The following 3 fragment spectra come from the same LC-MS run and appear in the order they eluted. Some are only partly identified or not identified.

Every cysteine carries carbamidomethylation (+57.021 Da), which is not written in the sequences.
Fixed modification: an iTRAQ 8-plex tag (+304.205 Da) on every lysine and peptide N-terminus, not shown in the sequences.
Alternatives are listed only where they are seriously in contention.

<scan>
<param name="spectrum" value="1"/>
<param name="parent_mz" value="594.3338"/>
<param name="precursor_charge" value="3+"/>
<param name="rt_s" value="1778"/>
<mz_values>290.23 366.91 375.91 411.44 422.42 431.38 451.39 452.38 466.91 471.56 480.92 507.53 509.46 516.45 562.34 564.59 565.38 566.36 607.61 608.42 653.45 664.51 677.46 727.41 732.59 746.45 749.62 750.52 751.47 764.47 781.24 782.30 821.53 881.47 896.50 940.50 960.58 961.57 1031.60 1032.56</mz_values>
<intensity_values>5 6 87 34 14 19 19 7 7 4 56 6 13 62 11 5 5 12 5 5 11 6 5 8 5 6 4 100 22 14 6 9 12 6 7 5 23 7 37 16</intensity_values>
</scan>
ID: SAVDSPVAPSDK
Reliability: almost certain, 99%
Other possibilities: none close
Bonds covered: 9 of 11
Peptide ends: one end was not made by the enzyme
Fragment matches:
| m/z | ion |
|---|---|
| 750.52 | y_4 |
| 375.91 | y_4++ |
| 516.45 | b_8++ |
| 480.92 | b_7++ |
| 1031.60 | b_8 |
| 411.44 | y_5++ |
| 960.58 | b_7 |
| 751.47 | y_4 isotope |
| 431.38 | b_6++ |
| 451.39 | y_1 |
| 1032.56 | b_8 isotope |
| 764.47 | b_5 |
| 422.42 | b_6-H2O++ |
| 509.46 | y_7++ |
| 566.36 | y_2 |
| 821.53 | y_5 |
| 653.45 | y_3 |
| 562.34 | b_3 |
| 961.57 | b_7 isotope |
| 452.38 | y_1 isotope |
| 746.45 | b_5-H2O |
| 507.53 | b_8-H2O++ |
| 608.42 | b_10++ |
| 677.46 | b_4 |

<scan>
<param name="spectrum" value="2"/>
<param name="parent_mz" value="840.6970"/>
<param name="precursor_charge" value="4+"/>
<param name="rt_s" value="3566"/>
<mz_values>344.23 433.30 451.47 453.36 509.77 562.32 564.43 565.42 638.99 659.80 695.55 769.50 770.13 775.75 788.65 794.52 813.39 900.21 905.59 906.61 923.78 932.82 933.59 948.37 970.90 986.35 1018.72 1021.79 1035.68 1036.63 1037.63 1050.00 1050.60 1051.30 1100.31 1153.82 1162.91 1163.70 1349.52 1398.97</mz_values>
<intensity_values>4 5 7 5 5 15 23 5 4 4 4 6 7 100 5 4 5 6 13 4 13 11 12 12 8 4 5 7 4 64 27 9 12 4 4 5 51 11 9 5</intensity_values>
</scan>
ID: QEPYTLPQGFTW(diox)DALDLGDRGVLK
Reliability: highly likely, 85%
Other possibilities: none close
Bonds covered: 12 of 23
Fragment matches:
| m/z | ion |
|---|---|
| 775.75 | y_18+++ |
| 1036.63 | b_6 |
| 1162.91 | y_18++ |
| 1037.63 | b_6 isotope |
| 564.43 | y_2 |
| 562.32 | b_2 |
| 905.59 | b_5-H2O |
| 948.37 | y_14++ |
| 933.59 | y_22+++ |
| 1050.00 | y_16++ |
| 1349.52 | b_21++ |
| 1021.79 | y_15++ |
| 451.47 | y_1 |
| 565.42 | y_2 isotope |
| 788.65 | y_12++ |
| 1398.97 | b_22++ |
| 1153.82 | y_18-H2O++ |
| 906.61 | b_5-H2O isotope |
| 794.52 | a_4 |
| 1100.31 | b_16++ |
| 695.55 | y_10++ |
| 638.99 | y_9++ |

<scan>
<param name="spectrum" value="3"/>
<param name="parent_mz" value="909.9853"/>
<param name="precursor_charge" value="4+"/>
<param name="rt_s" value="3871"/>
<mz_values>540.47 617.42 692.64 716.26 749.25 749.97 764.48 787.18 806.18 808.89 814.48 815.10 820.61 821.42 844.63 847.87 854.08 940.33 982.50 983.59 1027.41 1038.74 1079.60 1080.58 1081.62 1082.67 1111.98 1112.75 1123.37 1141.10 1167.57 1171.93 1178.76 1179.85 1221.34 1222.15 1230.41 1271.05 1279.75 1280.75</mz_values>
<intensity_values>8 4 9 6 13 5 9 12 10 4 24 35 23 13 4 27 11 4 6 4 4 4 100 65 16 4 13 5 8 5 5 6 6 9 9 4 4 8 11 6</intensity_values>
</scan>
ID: none found

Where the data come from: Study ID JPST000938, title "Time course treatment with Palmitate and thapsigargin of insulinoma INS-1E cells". The sample was sourced from Rattus rattus. Enzyme: trypsin. Setup: LTQ Orbitrap Velos, CID. Fragments were measured at unit resolution, so match them within 0.5 m/z.